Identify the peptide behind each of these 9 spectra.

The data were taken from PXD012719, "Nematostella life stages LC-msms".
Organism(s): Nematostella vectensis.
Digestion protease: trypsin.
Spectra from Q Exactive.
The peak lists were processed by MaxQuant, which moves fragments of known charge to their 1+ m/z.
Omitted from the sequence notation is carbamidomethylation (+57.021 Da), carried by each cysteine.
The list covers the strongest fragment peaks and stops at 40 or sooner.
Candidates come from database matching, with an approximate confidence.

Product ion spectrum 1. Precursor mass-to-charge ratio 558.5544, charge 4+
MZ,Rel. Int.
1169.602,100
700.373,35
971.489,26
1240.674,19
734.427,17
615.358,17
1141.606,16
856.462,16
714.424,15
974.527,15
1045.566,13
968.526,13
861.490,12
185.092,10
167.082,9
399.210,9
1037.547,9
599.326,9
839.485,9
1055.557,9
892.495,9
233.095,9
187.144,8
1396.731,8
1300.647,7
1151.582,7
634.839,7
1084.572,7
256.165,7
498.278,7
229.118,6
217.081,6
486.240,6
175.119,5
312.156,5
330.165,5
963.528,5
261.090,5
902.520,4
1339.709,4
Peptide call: RRGQVLEESNVAGTPMFIVK - very likely
Modifications: none
Calculated monoisotopic mass: 2230.1892 Da
Order not shown by the fragments: R1-E7, P15-K20
Peak annotations:
217.081 → int ES
634.839 → b11(2+)
734.427 → y6
839.485 → b7
892.495 → y8
963.528 → y9
968.526 → b8
1037.547 → b9-18
1045.566 → y10-17
1055.557 → b9
1141.606 → a10
1151.582 → b10-18
1169.602 → b10
1339.709 → b12
1396.731 → b13

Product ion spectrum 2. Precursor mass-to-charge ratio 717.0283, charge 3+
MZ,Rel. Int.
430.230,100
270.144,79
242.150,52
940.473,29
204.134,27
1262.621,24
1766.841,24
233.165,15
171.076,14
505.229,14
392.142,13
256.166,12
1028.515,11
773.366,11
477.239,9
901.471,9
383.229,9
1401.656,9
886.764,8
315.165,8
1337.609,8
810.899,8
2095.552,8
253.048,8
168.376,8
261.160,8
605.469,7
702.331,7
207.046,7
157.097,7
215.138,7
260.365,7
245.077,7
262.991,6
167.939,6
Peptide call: [+42.0106]-AGVLFEDIFDVKDIDPEGK - very likely
Modifications: acetylation on the N-terminus
Calculated monoisotopic mass: 2148.0627 Da
Order not shown by the fragments: A1-G2, F5-I8, F9-V11, D13-D15, P16-E17, G18-K19
Peak annotations:
157.097 → int GV
171.076 → b2
204.134 → y2
233.165 → int LF-28
242.150 → a3
245.077 → int ED
261.160 → int LF
270.144 → b3
315.165 → y3-18
383.229 → b4
392.142 → int FED
430.230 → y4
505.229 → int LFED
773.366 → y7
901.471 → y8
940.473 → y16(2+)
1262.621 → y11
1766.841 → y15

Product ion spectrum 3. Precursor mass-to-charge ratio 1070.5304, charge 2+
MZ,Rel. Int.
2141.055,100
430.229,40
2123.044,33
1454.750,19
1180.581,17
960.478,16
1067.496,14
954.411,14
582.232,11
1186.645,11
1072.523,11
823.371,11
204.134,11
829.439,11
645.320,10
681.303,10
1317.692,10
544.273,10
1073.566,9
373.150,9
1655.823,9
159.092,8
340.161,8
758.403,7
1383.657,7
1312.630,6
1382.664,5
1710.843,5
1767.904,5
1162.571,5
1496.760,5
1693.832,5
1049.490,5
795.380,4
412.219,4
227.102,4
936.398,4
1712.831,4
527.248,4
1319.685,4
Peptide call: EGWLAEHMLIMALTNPEGK - near certain
Modifications: none
Calculated monoisotopic mass: 2139.0493 Da
Order not shown by the fragments: E1-W3, L4-E6, P16-E17, G18-K19
Peak annotations:
159.092 → immonium W
204.134 → y2
227.102 → int PE
373.150 → b3
412.219 → y4-18
430.229 → y4
527.248 → y5-17
544.273 → y5
645.320 → y6
758.403 → y7
795.380 → a7
823.371 → b7
829.439 → y8
936.398 → b8-18
954.411 → b8
960.478 → y9
1049.490 → b9-18
1067.496 → b9
1073.566 → y10
1162.571 → b10-18
1180.581 → b10
1186.645 → y11
1317.692 → y12
1382.664 → b12
1383.657 → b12 isotope
1454.750 → y13
1710.843 → b15
1767.904 → y16

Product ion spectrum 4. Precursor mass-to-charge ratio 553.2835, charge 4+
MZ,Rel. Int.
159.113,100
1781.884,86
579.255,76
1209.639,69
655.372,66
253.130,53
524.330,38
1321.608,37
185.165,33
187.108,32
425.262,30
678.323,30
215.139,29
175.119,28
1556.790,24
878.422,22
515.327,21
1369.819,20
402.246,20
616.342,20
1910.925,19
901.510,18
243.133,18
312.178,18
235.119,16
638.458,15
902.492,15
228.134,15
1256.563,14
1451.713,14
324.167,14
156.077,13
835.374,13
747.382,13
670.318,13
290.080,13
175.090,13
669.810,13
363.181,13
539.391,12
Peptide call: SVLEGEEEKPSGEALMVLHR - very likely
Modifications: none
Calculated monoisotopic mass: 2209.1049 Da
Order not shown by the fragments: S1-V2, G5-K9, P10-L15
Peak annotations:
159.113 → a2
175.119 → y1
187.108 → b2
215.139 → int LE-28
243.133 → int LE
312.178 → y2
425.262 → y3
524.330 → y4
655.372 → y5
1209.639 → y11
1781.884 → y16
1910.925 → y17

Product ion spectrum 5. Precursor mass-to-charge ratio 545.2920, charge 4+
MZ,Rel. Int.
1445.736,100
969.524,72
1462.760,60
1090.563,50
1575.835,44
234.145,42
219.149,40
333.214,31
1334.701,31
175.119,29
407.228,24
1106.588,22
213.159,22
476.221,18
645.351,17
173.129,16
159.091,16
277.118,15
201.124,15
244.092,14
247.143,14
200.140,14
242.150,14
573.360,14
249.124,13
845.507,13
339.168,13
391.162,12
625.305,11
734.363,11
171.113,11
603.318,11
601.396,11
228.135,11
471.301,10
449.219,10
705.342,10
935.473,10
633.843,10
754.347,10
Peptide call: VFENLIQLDHPNIVSFHR - very likely
Modifications: none
Calculated monoisotopic mass: 2177.1382 Da
Order not shown by the fragments: V1-F2, E3-L5, L8-D9, P11-I13, V14-H17
Peak annotations:
175.119 → y1
200.140 → int NL-28
213.159 → int IV
219.149 → a2
228.135 → int NL
242.150 → int IQ
244.092 → int EN
247.143 → b2
249.124 → int FE-28
277.118 → int FE
391.162 → int FEN
603.318 → b5
645.351 → y5
969.524 → y8
1106.588 → y9
1334.701 → y11
1445.736 → y12-17
1462.760 → y12
1575.835 → y13

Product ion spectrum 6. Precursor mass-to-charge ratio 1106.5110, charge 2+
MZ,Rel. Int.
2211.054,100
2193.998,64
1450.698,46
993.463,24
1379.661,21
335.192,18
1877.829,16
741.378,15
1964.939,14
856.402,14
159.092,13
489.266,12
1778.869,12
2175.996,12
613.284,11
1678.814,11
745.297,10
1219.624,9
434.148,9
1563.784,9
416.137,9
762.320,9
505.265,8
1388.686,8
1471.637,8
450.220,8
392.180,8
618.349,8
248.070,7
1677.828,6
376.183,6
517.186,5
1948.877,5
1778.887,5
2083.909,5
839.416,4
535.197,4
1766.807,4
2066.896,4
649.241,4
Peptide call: CSWTNIACLLHDKYDSTK - near certain
Modifications: only the fixed ones
Calculated monoisotopic mass: 2211.0089 Da
Order not shown by the fragments: C1-S2, S16-K18
Peak annotations:
159.092 → immonium W
248.070 → b2
335.192 → y3
416.137 → b3-18
434.148 → b3
450.220 → y4
517.186 → b4-18
535.197 → b4
613.284 → y5
649.241 → b5
741.378 → y6
745.297 → b6-17
762.320 → b6
839.416 → y14(2+)
856.402 → y7
993.463 → y8
1219.624 → y10
1379.661 → y11
1450.698 → y12
1471.637 → b12
1563.784 → y13
1677.828 → y14
1778.869 → y15
1877.829 → b15
1964.939 → y16

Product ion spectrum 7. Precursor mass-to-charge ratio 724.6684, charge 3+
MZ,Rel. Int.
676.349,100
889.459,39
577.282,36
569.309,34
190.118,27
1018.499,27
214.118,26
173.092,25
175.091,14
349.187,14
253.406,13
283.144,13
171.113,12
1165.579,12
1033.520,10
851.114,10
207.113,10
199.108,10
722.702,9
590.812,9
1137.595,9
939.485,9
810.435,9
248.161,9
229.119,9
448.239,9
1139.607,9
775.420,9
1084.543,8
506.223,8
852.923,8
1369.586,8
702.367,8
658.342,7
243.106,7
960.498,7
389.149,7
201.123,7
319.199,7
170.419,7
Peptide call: AAAYEQMNQFENVVEEATK - near certain
Modifications: none
Calculated monoisotopic mass: 2170.9841 Da
Order not shown by the fragments: Y4-E5, Q6-Q9, T18-K19
Peak annotations:
173.092 → int AT
201.123 → int VE-28
214.118 → b3
229.119 → int VE
243.106 → int NQ
248.161 → y2
319.199 → y3
389.149 → int EQM
448.239 → y4
506.223 → b5
577.282 → y5
658.342 → y6-18
676.349 → y6
775.420 → y7
889.459 → y8
1018.499 → y9
1165.579 → y10

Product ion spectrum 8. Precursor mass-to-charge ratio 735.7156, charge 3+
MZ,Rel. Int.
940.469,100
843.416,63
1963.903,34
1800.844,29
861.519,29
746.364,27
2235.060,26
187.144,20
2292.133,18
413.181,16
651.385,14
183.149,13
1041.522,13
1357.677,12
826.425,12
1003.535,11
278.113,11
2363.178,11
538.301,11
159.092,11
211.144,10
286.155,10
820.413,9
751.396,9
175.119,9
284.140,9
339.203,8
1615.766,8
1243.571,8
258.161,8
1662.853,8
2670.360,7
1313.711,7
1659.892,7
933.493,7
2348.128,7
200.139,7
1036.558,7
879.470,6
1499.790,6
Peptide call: VWKPWEPLQTPPPMGQWK - very likely
Modifications: none
Calculated monoisotopic mass: 2204.1241 Da
Order not shown by the fragments: V1-W2, K3-E6, P7-L8, P13-K18
Peak annotations:
159.092 → immonium W
258.161 → a2
286.155 → b2
339.203 → int PLQ
413.181 → int PWE
746.364 → y6
826.425 → b6
843.416 → y7
940.469 → y8
1036.558 → b8
1041.522 → y9

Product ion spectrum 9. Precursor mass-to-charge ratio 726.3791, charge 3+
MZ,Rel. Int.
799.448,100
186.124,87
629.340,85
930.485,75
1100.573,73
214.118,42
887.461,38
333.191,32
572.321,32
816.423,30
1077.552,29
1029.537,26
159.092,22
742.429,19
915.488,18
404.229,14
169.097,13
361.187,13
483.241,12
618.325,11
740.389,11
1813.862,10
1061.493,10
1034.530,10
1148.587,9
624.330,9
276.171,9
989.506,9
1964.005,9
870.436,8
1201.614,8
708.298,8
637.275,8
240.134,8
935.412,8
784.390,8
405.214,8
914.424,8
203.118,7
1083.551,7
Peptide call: NVFKEPSLNAFMGLGPAAWK - near certain
Modifications: none
Calculated monoisotopic mass: 2176.1139 Da
Order not shown by the fragments: N1-V2, K4-E5, P6-L8, P16-A17, W19-K20
Peak annotations:
159.092 → immonium W
169.097 → int PA
186.124 → a2
214.118 → b2
240.134 → int PAA
276.171 → int FK
333.191 → y2
361.187 → b3
404.229 → y3
405.214 → int FKE
572.321 → y5
618.325 → b5
624.330 → b11(2+)
629.340 → y6
742.429 → y7
784.390 → b7-18
799.448 → y8
887.461 → b17(2+)
915.488 → b8
930.485 → y9
1029.537 → b9
1077.552 → y10
1083.551 → b10-17
1100.573 → b10
1148.587 → y11
1964.005 → y18